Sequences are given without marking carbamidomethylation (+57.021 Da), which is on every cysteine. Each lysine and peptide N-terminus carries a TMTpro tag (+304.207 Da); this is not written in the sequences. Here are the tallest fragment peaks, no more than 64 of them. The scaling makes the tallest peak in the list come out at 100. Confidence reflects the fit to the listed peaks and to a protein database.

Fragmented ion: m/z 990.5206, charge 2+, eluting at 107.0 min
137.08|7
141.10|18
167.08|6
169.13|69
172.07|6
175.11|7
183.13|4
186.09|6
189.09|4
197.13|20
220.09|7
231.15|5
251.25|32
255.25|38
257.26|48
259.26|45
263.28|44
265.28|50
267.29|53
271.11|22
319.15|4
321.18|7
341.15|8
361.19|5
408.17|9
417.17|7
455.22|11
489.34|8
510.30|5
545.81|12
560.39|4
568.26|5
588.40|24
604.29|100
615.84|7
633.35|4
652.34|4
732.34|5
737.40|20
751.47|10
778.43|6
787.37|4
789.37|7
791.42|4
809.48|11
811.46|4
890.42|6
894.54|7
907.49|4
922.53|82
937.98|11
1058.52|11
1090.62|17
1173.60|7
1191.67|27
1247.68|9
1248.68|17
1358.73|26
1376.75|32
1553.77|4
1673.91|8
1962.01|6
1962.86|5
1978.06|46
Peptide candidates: {"LAVYGNPATGQPVTSSN": 0.99}
Modifications: only the fixed ones; Calculated mass: 1979.0285 Da; Precursor error: -0.9 ppm; Share of listed intensity explained: 37%; Bond coverage: 11 of 16; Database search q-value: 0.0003; Peptide ends: one end was not made by the enzyme
Annotation: y2 = 220.09; y4 = 408.17; y6 = 604.29; y7 = 732.34; y8 = 789.37; y9 = 890.42; y11 = 1058.52; b2 = 489.34; b3 = 588.40; b4 = 751.47; b6 = 922.53; b8 = 1090.62; b9 = 1191.67; b10 = 1248.68; b11 = 1376.75; b14 = 1673.91; b11-H2O = 1358.73; a6 = 894.54; internal PATGQ = 455.22

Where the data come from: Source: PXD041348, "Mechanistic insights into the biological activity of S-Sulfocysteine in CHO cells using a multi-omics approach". This one is from Cricetulus griseus. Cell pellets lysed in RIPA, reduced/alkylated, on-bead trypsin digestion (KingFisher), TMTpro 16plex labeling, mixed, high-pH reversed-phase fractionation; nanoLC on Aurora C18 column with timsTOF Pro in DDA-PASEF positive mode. Sample conditions: run type: fraction series; strain: CHO-K1 GS; material: cells; extract: tryptic peptides, high pH reversed-phase fraction; fraction: fraction 2. Proteins were digested with trypsin. Measured on timsTOF Pro.